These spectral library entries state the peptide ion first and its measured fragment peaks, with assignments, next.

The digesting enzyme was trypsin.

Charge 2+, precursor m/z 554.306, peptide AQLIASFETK
102.055,49 [imm(E)]
110.071,361
120.081,515 [imm(F)]
129.102,999 [y1-H2O]
130.086,116 [y1-NH3]
136.075,486
147.112,264 [y1]
155.081,138
157.097,52
158.092,103
172.107,92 [a2]
173.128,469
175.119,654
181.096,97
183.076,292 [b2-NH3]
185.128,110
186.087,191
187.144,103
197.128,60
197.164,59
198.087,59
199.180,162
200.103,696 [b2]
201.123,235
207.113,58
215.138,110
216.465,213
227.138,50
233.164,156
235.107,166
248.160,174 [y2]
251.102,201
258.144,91
261.157,110
272.123,202
274.187,594
313.187,168 [b3]
327.173,51
369.242,50
391.197,52
441.259,52
460.250,158
487.332,232
505.788,54
575.275,283
600.418,200
611.301,124 [y5]
617.319,110
676.348,106
682.339,328 [y6]
688.358,138
718.369,179
737.476,280
795.421,271 [y7]
807.391,55
809.434,48
828.383,49
835.428,127
865.440,457
906.455,128
908.508,341 [y8]
978.526,209
1007.475,141
1010.566,138
P(correct): 0.99

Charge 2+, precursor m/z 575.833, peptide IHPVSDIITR
110.071,140 [imm(H)]
166.061,332
169.133,41 [int. PV-CO]
175.119,44 [y1]
178.133,41
197.128,24 [int. PV]
207.160,17
214.620,35
223.155,129 [a2]
234.123,217
235.118,11 [int. HP]
247.107,11
251.150,394 [b2]
311.171,11
329.181,15
399.186,39 [int. PVSD]
450.759,30 [y8++]
502.333,106 [y4]
510.284,61 [y9-H2O++]
512.271,37 [int. PVSDI]
519.288,35 [y9++]
617.361,12 [y5]
622.280,21
625.355,16 [int. PVSDII]
693.313,33
704.392,81 [y6]
786.432,12 [y7-NH3]
794.362,56
803.459,53 [y7]
882.501,24 [y8-H2O]
883.490,24 [y8-NH3]
900.512,999 [y8]
907.446,11
P(correct): 0.99

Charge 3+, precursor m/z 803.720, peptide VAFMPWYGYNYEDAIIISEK
110.071,58
120.081,583 [imm(F)]
129.102,110 [y1-H2O]
130.086,75 [y1-NH3]
136.075,999 [imm(Y)]
143.118,170 [a2]
147.112,192 [y1]
159.091,81 [imm(W)]
171.112,249 [b2]
175.119,54
193.097,101 [int. YG-CO]
199.180,117 [int. II-CO]
203.118,59
207.113,83
219.112,63 [int. AF]
221.091,57 [int. YG]
227.175,80 [int. II]
235.107,97
250.118,109 [int. YN-CO]
256.144,225 [int. PW-CO]
258.144,58 [y2-H2O]
262.150,61
273.159,188
276.154,93 [y2]
278.112,84 [int. YN]
284.139,379 [int. PW]
300.155,99 [int. DAI]
314.170,56
318.180,692 [b3]
335.134,57 [int. GYN]
348.191,66
363.186,525 [y3]
373.223,120
413.240,74 [int. DAII]
421.224,65 [a4]
427.255,107
429.198,55 [int. EDAI]
447.202,150 [int. PWY]
449.219,58 [b4]
476.270,370 [y4]
504.223,79 [int. PWYG]
540.337,89
589.354,452 [y5]
639.292,81
667.289,71 [int. PWYGY]
702.437,260 [y6]
732.352,61 [b6]
764.374,75
773.474,196 [y7]
779.366,68
781.327,139 [int. PWYGYN]
878.435,78
888.502,468 [y8]
925.969,60
944.391,63
955.555,390
981.462,65
982.514,78
1017.543,371 [y9]
1068.635,96
1180.606,167 [y10]
1294.646,114 [y11]
1514.732,87 [y13]
1677.797,61 [y14]
P(correct): 0.99

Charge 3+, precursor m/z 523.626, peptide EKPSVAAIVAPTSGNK
102.055,29 [a1]
129.102,242 [y1-H2O]
130.086,25 [y1-NH3]
141.102,26
143.118,98 [int. VA-CO]
147.112,42 [y1]
155.081,92
157.133,30
171.112,43 [int. VA]
185.164,37
215.139,113
226.117,25
239.113,30
240.097,88
240.134,134 [b2-H2O]
240.170,82
242.150,26 [int. VAA]
243.134,43
257.124,104
258.144,39 [b2]
261.155,38 [y2]
268.165,100 [int. VAP]
270.072,26
284.159,43 [int. PSV]
302.157,347 [y6++]
318.176,86 [y3]
327.202,26 [a3]
329.181,76 [int. SVAA]
341.468,26
351.202,138
355.197,90 [b3]
385.234,26
394.172,28
396.223,124
405.208,199 [y4]
408.222,53
426.234,129 [int. PSVAA]
457.203,37 [int. PTSGN]
458.185,33
475.211,33
506.256,147 [y5]
539.316,95 [int. PSVAAI]
585.296,83 [y6-H2O]
586.283,93 [y6-NH3]
603.308,999 [y6]
665.361,192 [b7-H2O]
674.344,408 [y7]
683.371,381 [b7]
707.505,30
773.412,277 [y8]
778.443,192 [b8-H2O]
796.453,244 [b8]
804.480,99
P(correct): 0.99

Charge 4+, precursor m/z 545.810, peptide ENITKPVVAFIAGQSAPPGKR
120.081,587 [imm(F)]
129.102,220
136.076,187
147.113,40
157.134,43 [int. IA-CO]
169.133,53
175.119,127 [y1]
185.128,38 [int. IA]
186.087,71 [int. GQ]
191.117,59
216.097,41 [a2]
226.081,43 [b2-H2O]
230.150,56 [int. TK]
233.165,72 [int. FI-CO]
235.144,80
244.092,138 [b2]
257.124,72 [int. AGQ]
261.159,52 [int. FI]
269.124,42
277.673,224 [y5++]
332.195,60 [int. AFI]
357.176,49 [b3]
367.233,60 [int. PVVA]
411.728,40 [y8-H2O++]
440.214,71 [b4-H2O]
449.248,128 [y9++]
457.286,249 [y4]
484.766,255 [y10++]
495.328,52
541.307,64 [y11++]
554.339,999 [y5]
607.043,44
614.838,44 [y12++]
623.346,45
625.376,230 [y6]
712.408,356 [y7]
764.421,119 [b7-H2O]
840.461,51 [y8]
897.486,215 [y9]
934.533,134 [b9-H2O]
968.522,194 [y10]
P(correct): 0.99